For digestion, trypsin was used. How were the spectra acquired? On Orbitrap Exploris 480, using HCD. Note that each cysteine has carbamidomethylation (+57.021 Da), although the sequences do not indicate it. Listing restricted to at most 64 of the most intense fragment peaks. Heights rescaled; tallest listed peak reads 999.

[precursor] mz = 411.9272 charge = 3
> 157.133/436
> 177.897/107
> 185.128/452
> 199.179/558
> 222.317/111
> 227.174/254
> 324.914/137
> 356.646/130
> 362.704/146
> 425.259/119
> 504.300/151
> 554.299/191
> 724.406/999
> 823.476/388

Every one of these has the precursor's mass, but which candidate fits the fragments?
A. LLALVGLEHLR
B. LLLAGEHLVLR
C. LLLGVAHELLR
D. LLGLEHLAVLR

A. Totals of matched b and y ions: 7 for A, 3 for B, 2 for C and 2 for D.

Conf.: 0.99
Annotated peaks: 724.406: y6, 199.179: a2, 185.128: int LA, 157.133: int LA-CO, 823.476: y7, 227.174: b2, 554.299: y4, 504.300: y9^2, 362.704: y6^2, 425.259: y3